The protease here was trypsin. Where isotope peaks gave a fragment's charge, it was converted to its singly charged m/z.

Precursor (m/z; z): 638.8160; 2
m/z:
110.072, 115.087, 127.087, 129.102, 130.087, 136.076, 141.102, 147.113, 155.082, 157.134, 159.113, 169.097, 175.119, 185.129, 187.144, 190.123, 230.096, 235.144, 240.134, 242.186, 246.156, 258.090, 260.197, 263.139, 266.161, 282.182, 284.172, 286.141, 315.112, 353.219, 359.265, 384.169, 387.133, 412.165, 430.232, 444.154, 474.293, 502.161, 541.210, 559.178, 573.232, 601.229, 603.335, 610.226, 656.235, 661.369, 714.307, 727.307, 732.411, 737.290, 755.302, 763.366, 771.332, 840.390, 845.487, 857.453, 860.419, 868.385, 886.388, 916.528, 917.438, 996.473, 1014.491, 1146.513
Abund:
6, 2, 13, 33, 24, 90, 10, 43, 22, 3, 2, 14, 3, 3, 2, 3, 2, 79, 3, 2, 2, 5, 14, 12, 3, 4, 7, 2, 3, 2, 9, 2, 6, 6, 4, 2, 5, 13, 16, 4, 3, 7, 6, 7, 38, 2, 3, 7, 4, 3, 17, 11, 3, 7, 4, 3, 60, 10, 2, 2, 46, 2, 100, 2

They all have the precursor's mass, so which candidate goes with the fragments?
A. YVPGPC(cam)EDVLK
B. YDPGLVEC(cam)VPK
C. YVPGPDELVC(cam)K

A, YVPGPC(cam)EDVLK. Per candidate, the matched b and y ions number 10 for A, 1 for B and 6 for C.

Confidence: confident
Peak assignments: 127.087 [int. PG-CO]; 129.102 [y1-H2O]; 130.087 [y1-NH3]; 136.076 [imm Y]; 147.113 [y1]; 155.082 [int. PG]; 230.096 [int. PC(cam)-CO]; 235.144 [a2]; 242.186 [y2-H2O]; 258.090 [int. PC(cam)]; 260.197 [y2]; 263.139 [b2]; 315.112 [int. GPC(cam)]; 359.265 [y3]; 387.133 [int. PC(cam)E]; 412.165 [int. PGPC(cam)]; 444.154 [int. GPC(cam)E]; 474.293 [y4]; 502.161 [int. PC(cam)ED]; 541.210 [int. PGPC(cam)E]; 601.229 [int. PC(cam)EDV]; 603.335 [y5]; 656.235 [int. PGPC(cam)ED]; 763.366 [y6]; 860.419 [y7]; 917.438 [y8]; 1014.491 [y9]